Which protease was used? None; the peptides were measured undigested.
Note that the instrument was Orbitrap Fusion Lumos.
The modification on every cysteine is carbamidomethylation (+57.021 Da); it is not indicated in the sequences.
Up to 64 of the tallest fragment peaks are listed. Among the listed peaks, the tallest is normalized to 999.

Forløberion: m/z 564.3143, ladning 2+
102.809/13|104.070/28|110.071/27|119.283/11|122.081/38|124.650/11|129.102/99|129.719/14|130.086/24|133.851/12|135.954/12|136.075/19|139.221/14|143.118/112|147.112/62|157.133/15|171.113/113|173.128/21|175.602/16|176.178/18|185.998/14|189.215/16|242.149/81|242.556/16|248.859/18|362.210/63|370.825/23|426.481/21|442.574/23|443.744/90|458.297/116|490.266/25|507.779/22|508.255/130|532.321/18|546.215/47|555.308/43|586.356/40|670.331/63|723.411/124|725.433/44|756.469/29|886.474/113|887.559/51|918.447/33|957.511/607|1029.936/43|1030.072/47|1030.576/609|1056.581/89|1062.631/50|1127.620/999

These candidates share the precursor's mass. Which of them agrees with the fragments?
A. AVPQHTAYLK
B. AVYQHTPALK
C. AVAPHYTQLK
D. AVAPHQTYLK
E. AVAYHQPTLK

Answer E: AVAYHQPTLK.

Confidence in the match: very high
Explained peaks: 147.112 (y1) | 458.297 (y4) | 586.356 (y5) | 723.411 (y6) | 362.210 (y6^2) | 886.474 (y7) | 443.744 (y7^2) | 957.511 (y8) | 1056.581 (y9) | 171.113 (b2) | 242.149 (b3) | 670.331 (b6) | 129.102 (y1-H2O) | 130.086 (y1-NH3) | 143.118 (a2) | 555.308 (p-H2O^2) | 1127.620 (p) | 110.071 (immonium H) | 136.075 (immonium Y)